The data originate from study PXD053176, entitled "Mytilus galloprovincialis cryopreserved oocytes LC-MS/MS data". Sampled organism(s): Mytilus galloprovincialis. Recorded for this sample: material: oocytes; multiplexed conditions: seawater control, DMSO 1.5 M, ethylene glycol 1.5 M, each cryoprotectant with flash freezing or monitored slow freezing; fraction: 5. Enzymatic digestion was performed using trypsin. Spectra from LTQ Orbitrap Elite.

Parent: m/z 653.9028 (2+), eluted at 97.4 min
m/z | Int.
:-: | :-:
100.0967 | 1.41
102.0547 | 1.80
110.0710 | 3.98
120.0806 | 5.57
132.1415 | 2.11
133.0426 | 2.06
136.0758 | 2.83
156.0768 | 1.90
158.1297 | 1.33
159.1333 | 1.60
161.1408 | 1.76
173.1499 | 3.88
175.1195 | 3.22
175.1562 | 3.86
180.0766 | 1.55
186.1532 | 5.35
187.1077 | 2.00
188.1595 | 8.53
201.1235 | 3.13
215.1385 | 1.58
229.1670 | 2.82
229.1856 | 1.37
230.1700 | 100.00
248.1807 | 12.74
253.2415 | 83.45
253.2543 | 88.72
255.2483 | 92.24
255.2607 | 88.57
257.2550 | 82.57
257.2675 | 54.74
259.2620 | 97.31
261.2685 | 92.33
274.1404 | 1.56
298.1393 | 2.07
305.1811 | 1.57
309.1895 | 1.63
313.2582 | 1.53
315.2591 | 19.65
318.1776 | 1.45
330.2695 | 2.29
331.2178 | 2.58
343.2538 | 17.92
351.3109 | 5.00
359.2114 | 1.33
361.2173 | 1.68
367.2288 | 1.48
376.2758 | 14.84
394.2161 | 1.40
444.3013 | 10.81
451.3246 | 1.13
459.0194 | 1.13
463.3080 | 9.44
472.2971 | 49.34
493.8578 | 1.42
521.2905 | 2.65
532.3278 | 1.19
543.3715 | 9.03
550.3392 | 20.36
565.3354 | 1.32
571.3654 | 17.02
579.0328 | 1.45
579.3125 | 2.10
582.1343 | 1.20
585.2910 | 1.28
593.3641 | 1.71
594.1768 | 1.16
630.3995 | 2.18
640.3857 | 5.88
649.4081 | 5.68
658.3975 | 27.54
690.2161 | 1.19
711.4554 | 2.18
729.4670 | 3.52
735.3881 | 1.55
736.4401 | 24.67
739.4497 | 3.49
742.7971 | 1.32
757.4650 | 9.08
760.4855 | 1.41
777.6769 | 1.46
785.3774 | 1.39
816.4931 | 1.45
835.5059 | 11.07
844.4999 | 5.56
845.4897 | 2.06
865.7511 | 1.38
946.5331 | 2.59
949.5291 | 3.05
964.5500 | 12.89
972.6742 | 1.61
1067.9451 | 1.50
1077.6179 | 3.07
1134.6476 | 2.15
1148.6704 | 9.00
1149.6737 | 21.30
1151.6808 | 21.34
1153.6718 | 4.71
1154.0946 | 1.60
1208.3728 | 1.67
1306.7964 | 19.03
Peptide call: (tmt)-LEVSVSSK(tmt) (confidence 99%)
Modifications: a TMT 6/10/11-plex tag on the N-terminus and a TMT 6/10/11-plex tag on K8 | Molecular formula: C52[13C]8H105N11[15N]2O18 | Mass error: +0.1 ppm | Share of listed intensity explained: 32% | Bonds covered: 7 of 7 | Neutral mass: 1305.791 Da | Residues the ladder does not order: none
Peak assignments: 102.0547: immonium E; 230.1700: intact tag; 274.1404: int(SVS); 315.2591: a1; 343.2538: b1; 376.2758: y1; 444.3013: a2; 463.3080: y2; 472.2971: b2; 532.3278: y3-18; 543.3715: a3; 550.3392: y3; 571.3654: b3; 630.3995: a4; 640.3857: b4-18; 649.4081: y4; 658.3975: b4; 729.4670: a5; 736.4401: y5; 739.4497: b5-18; 757.4650: b5; 835.5059: y6; 844.4999: b6; 946.5331: y7-18; 964.5500: y7; 1306.7964: p